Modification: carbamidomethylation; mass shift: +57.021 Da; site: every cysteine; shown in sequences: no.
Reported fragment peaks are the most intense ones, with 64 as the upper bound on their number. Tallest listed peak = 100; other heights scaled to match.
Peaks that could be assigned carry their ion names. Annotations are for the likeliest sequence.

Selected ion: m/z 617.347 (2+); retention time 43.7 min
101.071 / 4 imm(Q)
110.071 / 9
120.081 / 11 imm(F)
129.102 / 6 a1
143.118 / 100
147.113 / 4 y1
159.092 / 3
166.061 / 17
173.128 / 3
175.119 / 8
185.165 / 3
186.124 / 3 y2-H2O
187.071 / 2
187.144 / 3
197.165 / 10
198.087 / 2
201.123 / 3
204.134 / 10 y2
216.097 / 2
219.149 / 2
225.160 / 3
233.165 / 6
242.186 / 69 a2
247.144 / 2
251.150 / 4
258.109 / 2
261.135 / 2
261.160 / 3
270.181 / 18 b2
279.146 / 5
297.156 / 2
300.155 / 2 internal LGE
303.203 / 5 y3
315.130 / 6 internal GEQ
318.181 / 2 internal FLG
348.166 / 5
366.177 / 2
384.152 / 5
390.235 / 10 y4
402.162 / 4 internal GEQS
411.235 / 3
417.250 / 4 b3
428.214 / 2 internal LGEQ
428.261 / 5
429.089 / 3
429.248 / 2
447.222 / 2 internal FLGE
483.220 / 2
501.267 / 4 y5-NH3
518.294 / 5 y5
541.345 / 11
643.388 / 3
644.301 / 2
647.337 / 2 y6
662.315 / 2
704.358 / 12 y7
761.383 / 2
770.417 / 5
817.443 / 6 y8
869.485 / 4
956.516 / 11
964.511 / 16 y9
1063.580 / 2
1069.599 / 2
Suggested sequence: (carb)-LLFLGEQSVGK
Conf.: 99%
Modified residues: carbamylation on the N-terminus
Molecular formula: C56H92N14O17
Backbone bonds with an ion: 9 of 10
Taxon: Homo sapiens
Order taken from the database: L1-L2

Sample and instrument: The sample was obtained from Homo sapiens. Recorded for this sample: clinical group: histologically normal; time: adult; material: platelets; extract: SDS-PAGE gel protein fractionation; method: gel fractionation, LTQ Orbitrap Velos; fraction: 13. Proteins were digested with trypsin. Frag. method: HCD.